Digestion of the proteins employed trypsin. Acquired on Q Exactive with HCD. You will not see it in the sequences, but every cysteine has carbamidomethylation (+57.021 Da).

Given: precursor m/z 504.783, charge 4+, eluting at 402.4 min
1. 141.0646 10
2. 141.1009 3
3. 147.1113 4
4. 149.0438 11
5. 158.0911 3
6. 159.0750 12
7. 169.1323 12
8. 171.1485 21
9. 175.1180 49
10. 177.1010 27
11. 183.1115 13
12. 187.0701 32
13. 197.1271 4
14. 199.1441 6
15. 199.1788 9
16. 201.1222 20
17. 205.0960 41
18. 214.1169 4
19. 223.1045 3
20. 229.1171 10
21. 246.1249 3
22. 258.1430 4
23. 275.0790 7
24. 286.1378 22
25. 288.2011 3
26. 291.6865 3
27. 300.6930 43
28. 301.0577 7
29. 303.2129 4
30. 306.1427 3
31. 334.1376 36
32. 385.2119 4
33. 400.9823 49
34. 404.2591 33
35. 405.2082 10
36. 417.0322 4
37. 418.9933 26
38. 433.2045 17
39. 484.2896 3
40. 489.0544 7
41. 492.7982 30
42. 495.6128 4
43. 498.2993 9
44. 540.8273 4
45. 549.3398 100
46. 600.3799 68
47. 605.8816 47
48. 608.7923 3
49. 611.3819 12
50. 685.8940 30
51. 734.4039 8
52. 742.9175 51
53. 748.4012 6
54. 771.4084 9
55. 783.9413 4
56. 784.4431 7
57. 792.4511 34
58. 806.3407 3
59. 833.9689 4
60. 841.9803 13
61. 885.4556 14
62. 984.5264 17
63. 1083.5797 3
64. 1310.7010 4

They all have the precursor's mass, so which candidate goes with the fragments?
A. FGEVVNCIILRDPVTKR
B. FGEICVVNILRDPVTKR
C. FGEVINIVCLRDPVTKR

Candidate A. Matched b and y fragment ions: 17 for A, 10 for B and 11 for C.

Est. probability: 0.99
Peak identities:
mz,ion
549.3398,y9 2+
600.3799,y5
742.9175,y12 2+
175.1180,y1
605.8816,y10 2+
300.6930,y5 2+
205.0960,b2
334.1376,b3
792.4511,y13 2+
404.2591,y3
187.0701,int(GE)
685.8940,y11 2+
492.7982,y8 2+
177.1010,a2
286.1378,int(GEV)
171.1485,int(VV-CO)
201.1222,int(VT)
433.2045,b4
841.9803,y14 2+
183.1115,int(VT-H2O)
169.1323,int(PV-CO)
159.0750,int(GE-CO)
229.1171,int(EV)
405.2082,a4
498.2993,int(ILRD)
734.4039,y12-NH3 2+
275.0790,int(NC)
199.1441,int(VV)
495.6128,y12 3+
197.1271,int(PV)
214.1169,int(VN)
540.8273,y9-NH3 2+
783.9413,y13-NH3 2+
303.2129,y2
158.0911,y1-NH3
291.6865,y5-H2O 2+
306.1427,a3
806.3407,b7
484.2896,y8-NH3 2+